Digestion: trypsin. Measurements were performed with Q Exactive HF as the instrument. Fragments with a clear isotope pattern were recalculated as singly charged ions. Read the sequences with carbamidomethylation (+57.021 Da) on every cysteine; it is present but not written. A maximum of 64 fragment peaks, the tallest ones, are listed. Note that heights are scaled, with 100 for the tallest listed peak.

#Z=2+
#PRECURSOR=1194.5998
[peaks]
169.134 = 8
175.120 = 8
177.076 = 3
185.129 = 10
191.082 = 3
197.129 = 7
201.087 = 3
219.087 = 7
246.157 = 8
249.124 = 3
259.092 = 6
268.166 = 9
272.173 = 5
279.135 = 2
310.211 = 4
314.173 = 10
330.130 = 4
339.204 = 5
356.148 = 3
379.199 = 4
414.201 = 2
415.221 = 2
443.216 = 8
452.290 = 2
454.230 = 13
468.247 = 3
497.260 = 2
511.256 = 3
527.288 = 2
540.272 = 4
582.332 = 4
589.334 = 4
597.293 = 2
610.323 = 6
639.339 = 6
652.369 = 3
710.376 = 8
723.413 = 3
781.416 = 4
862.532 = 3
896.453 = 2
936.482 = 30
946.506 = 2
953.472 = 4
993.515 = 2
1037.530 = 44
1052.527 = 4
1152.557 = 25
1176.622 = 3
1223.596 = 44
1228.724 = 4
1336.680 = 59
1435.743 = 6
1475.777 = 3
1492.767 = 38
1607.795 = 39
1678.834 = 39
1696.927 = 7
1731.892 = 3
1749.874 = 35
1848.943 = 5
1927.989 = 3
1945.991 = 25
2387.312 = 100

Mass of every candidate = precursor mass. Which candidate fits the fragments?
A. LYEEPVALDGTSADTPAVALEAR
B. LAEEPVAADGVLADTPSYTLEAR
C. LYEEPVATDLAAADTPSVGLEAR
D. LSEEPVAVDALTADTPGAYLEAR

Candidate B. Series b and y, matched ions: 2 for A, 23 for B, 2 for C and 2 for D.

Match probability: 0.99
Peak identities: internal PV-CO = 169.13, y1 = 175.12, b2 = 185.13, internal PV = 197.13, internal AE = 201.09, y2 = 246.16, internal EE = 259.09, internal PVA = 268.17, b3 = 314.17, internal AEE = 330.13, internal PVAA = 339.20, internal EEP = 356.15, a4 = 415.22, b4 = 443.22, internal PVAAD = 454.23, internal PVAADG = 511.26, b5 = 540.27, y5 = 589.33, b6 = 639.34, b7 = 710.38, b8 = 781.42, y8 = 936.48, y9 = 1037.53, b11 = 1052.53, y10 = 1152.56, y11 = 1223.60, y12 = 1336.68, y13 = 1435.74, y14 = 1492.77, y15 = 1607.80, y16 = 1678.83, y17 = 1749.87, y18 = 1848.94, y19-H2O = 1927.99, y19 = 1945.99